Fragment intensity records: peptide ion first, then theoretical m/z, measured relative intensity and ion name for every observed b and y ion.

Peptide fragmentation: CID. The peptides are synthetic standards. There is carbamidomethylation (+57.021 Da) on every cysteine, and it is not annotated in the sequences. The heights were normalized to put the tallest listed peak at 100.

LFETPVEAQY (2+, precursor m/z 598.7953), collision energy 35
MZ=182.081|INT=16 [y1]
MZ=261.160|INT=26 [b2]
MZ=310.140|INT=11 [y2]
MZ=381.177|INT=46 [y3]
MZ=390.202|INT=12 [b3]
MZ=491.250|INT=81 [b4]
MZ=510.219|INT=30 [y4]
MZ=588.303|INT=2 [b5]
MZ=609.288|INT=1 [y5]
MZ=687.371|INT=44 [b6]
MZ=706.341|INT=100 [y6]
MZ=807.388|INT=21 [y7]
MZ=816.414|INT=73 [b7]
MZ=887.451|INT=20 [b8]
MZ=936.431|INT=4 [y8]
MZ=1015.509|INT=56 [b9]

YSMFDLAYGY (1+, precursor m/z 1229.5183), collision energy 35
MZ=402.166|INT=2 [y3]
MZ=586.287|INT=4 [y5]
MZ=644.238|INT=8 [b5]
MZ=701.314|INT=4 [y6]
MZ=757.323|INT=15 [b6]
MZ=828.360|INT=64 [b7]
MZ=848.383|INT=4 [y7]
MZ=979.423|INT=4 [y8]
MZ=991.423|INT=100 [b8]
MZ=1048.444|INT=50 [b9]

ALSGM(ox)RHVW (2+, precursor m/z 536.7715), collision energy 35
MZ=185.128|INT=3 [b2]
MZ=205.097|INT=9 [y1]
MZ=304.166|INT=12 [y2]
MZ=329.182|INT=3 [b4]
MZ=385.192|INT=26 [b7++]
MZ=401.195|INT=4 [y6++]
MZ=434.727|INT=100 [b8++]
MZ=444.711|INT=38 [y7++]
MZ=501.253|INT=5 [y8++]
MZ=597.326|INT=3 [y4]
MZ=632.318|INT=3 [b6]
MZ=769.377|INT=31 [b7]
MZ=801.382|INT=4 [y6]
MZ=868.446|INT=11 [b8]
MZ=888.414|INT=11 [y7]

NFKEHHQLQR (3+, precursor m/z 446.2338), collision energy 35
MZ=175.119|INT=4 [y1]
MZ=262.119|INT=5 [b2]
MZ=303.178|INT=3 [y2]
MZ=328.661|INT=1 [b5++]
MZ=341.193|INT=65 [y5++]
MZ=390.214|INT=1 [b3]
MZ=397.191|INT=13 [b6++]
MZ=409.723|INT=37 [y6++]
MZ=416.262|INT=16 [y3]
MZ=461.220|INT=7 [b7++]
MZ=474.244|INT=16 [y7++]
MZ=519.256|INT=9 [b4]
MZ=538.291|INT=100 [y8++]
MZ=544.320|INT=28 [y4]
MZ=581.791|INT=4 [b9++]
MZ=611.826|INT=19 [y9++]
MZ=656.315|INT=19 [b5]
MZ=681.379|INT=5 [y5]
MZ=793.374|INT=1 [b6]
MZ=818.438|INT=3 [y6]

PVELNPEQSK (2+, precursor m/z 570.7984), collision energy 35
MZ=197.128|INT=20 [b2]
MZ=234.145|INT=4 [y2]
MZ=326.171|INT=27 [b3]
MZ=362.203|INT=5 [y3]
MZ=408.217|INT=1 [y7++]
MZ=439.255|INT=23 [b4]
MZ=491.246|INT=3 [y4]
MZ=522.272|INT=3 [y9++]
MZ=553.298|INT=31 [b5]
MZ=588.299|INT=74 [y5]
MZ=702.342|INT=55 [y6]
MZ=779.393|INT=4 [b7]
MZ=815.426|INT=45 [y7]
MZ=907.452|INT=6 [b8]
MZ=944.468|INT=100 [y8]
MZ=994.484|INT=3 [b9]
MZ=1043.537|INT=10 [y9]

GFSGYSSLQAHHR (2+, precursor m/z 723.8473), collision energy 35
MZ=312.178|INT=34 [y2]
MZ=424.728|INT=3 [y7++]
MZ=449.237|INT=40 [y3]
MZ=468.244|INT=11 [y8++]
MZ=512.214|INT=14 [b5]
MZ=520.274|INT=57 [y4]
MZ=549.776|INT=9 [y9++]
MZ=568.262|INT=3 [b11++]
MZ=578.286|INT=46 [y10++]
MZ=599.246|INT=6 [b6]
MZ=621.802|INT=89 [y11++]
MZ=636.791|INT=6 [b12++]
MZ=648.332|INT=51 [y5]
MZ=686.278|INT=17 [b7]
MZ=695.337|INT=54 [y12++]
MZ=761.417|INT=34 [y6]
MZ=799.362|INT=17 [b8]
MZ=848.449|INT=40 [y7]
MZ=927.421|INT=9 [b9]
MZ=935.481|INT=100 [y8]
MZ=998.458|INT=14 [b10]
MZ=1098.544|INT=14 [y9]
MZ=1135.517|INT=54 [b11]
MZ=1155.565|INT=9 [y10]
MZ=1242.597|INT=9 [y11]
MZ=1272.576|INT=37 [b12]

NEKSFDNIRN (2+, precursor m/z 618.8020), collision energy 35
MZ=244.093|INT=9 [b2]
MZ=289.162|INT=4 [y2]
MZ=372.188|INT=6 [b3]
MZ=402.246|INT=6 [y3]
MZ=459.220|INT=13 [b4]
MZ=497.259|INT=66 [y8++]
MZ=516.289|INT=60 [y4]
MZ=552.775|INT=44 [b9++]
MZ=561.781|INT=38 [y9++]
MZ=606.288|INT=5 [b5]
MZ=631.316|INT=16 [y5]
MZ=721.315|INT=43 [b6]
MZ=778.384|INT=34 [y6]
MZ=835.358|INT=2 [b7]
MZ=865.416|INT=100 [y7]
MZ=948.442|INT=4 [b8]
MZ=993.511|INT=17 [y8]

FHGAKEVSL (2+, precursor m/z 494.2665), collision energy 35
MZ=219.134|INT=12 [y2]
MZ=285.135|INT=79 [b2]
MZ=342.156|INT=5 [b3]
MZ=385.203|INT=7 [b7++]
MZ=413.193|INT=2 [b4]
MZ=420.732|INT=53 [y8++]
MZ=428.719|INT=21 [b8++]
MZ=575.340|INT=2 [y5]
MZ=646.377|INT=5 [y6]
MZ=703.398|INT=100 [y7]
MZ=769.399|INT=19 [b7]
MZ=856.431|INT=5 [b8]

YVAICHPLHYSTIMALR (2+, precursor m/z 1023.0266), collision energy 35
MZ=334.176|INT=2 [b3]
MZ=490.281|INT=3 [y4]
MZ=603.365|INT=2 [y5]
MZ=607.291|INT=2 [b5]
MZ=651.355|INT=2 [y11++]
MZ=704.412|INT=3 [y6]
MZ=719.885|INT=6 [y12++]
MZ=744.350|INT=20 [b6]
MZ=778.390|INT=1 [b13++]
MZ=791.444|INT=16 [y7]
MZ=799.900|INT=14 [y13++]
MZ=841.403|INT=2 [b7]
MZ=843.910|INT=2 [b14++]
MZ=856.442|INT=15 [y14++]
MZ=879.429|INT=2 [b15++]
MZ=891.961|INT=27 [y15++]
MZ=941.495|INT=3 [y16++]
MZ=954.487|INT=25 [b8]
MZ=1091.546|INT=29 [b9]
MZ=1204.651|INT=7 [y10]
MZ=1254.609|INT=6 [b10]
MZ=1301.703|INT=100 [y11]
MZ=1438.762|INT=19 [y12]
MZ=1555.773|INT=2 [b13]
MZ=1598.793|INT=12 [y13]
MZ=1686.813|INT=2 [b14]
MZ=1757.850|INT=1 [b15]
MZ=1870.934|INT=3 [b16]

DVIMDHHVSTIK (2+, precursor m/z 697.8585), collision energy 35
MZ=215.103|INT=17 [b2]
MZ=260.197|INT=7 [y2]
MZ=328.187|INT=27 [b3]
MZ=342.706|INT=3 [y6++]
MZ=356.160|INT=3 [b6++]
MZ=361.245|INT=10 [y3]
MZ=411.235|INT=21 [y7++]
MZ=424.690|INT=6 [b7++]
MZ=448.277|INT=49 [y4]
MZ=459.227|INT=11 [b4]
MZ=468.749|INT=8 [y8++]
MZ=474.224|INT=10 [b8++]
MZ=517.740|INT=4 [b9++]
MZ=534.269|INT=56 [y9++]
MZ=547.345|INT=28 [y5]
MZ=568.264|INT=25 [b10++]
MZ=574.254|INT=21 [b5]
MZ=590.811|INT=100 [y10++]
MZ=624.806|INT=13 [b11++]
MZ=640.345|INT=67 [y11++]
MZ=684.404|INT=54 [y6]
MZ=711.313|INT=18 [b6]
MZ=821.463|INT=91 [y7]
MZ=848.372|INT=27 [b7]
MZ=936.490|INT=65 [y8]
MZ=947.440|INT=58 [b8]
MZ=1034.472|INT=17 [b9]
MZ=1067.530|INT=73 [y9]
MZ=1135.520|INT=9 [b10]
MZ=1180.614|INT=17 [y10]
MZ=1248.604|INT=20 [b11]

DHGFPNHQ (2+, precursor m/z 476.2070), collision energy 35
MZ=147.076|INT=10 [y1]
MZ=229.095|INT=14 [b4++]
MZ=253.093|INT=86 [b2]
MZ=284.135|INT=13 [y2]
MZ=310.115|INT=23 [b3]
MZ=321.653|INT=2 [y5++]
MZ=350.164|INT=2 [y6++]
MZ=398.178|INT=7 [y3]
MZ=403.172|INT=40 [b7++]
MZ=418.694|INT=100 [y7++]
MZ=457.183|INT=60 [b4]
MZ=495.231|INT=61 [y4]
MZ=554.236|INT=4 [b5]
MZ=642.299|INT=19 [y5]
MZ=668.279|INT=10 [b6]
MZ=699.321|INT=83 [y6]
MZ=805.338|INT=25 [b7]

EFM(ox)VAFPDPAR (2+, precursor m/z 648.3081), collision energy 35
MZ=343.209|INT=10 [y3]
MZ=424.154|INT=6 [b3]
MZ=458.236|INT=3 [y4]
MZ=510.253|INT=5 [y9++]
MZ=523.222|INT=8 [b4]
MZ=555.289|INT=100 [y5]
MZ=583.787|INT=2 [y10++]
MZ=594.259|INT=26 [b5]
MZ=702.357|INT=67 [y6]
MZ=741.328|INT=32 [b6]
MZ=773.394|INT=31 [y7]
MZ=838.380|INT=1 [b7]
MZ=872.462|INT=11 [y8]
MZ=953.407|INT=3 [b8]
MZ=1019.498|INT=3 [y9]
MZ=1121.497|INT=2 [b10]

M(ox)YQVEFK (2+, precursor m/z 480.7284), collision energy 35
MZ=147.113|INT=14 [y1]
MZ=261.650|INT=9 [y4++]
MZ=294.181|INT=100 [y2]
MZ=311.106|INT=41 [b2]
MZ=325.679|INT=9 [y5++]
MZ=407.211|INT=9 [y6++]
MZ=423.224|INT=68 [y3]
MZ=439.165|INT=55 [b3]
MZ=522.292|INT=55 [y4]
MZ=538.233|INT=27 [b4]
MZ=650.351|INT=100 [y5]
MZ=667.276|INT=45 [b5]
MZ=813.414|INT=23 [y6]
MZ=814.344|INT=32 [b6]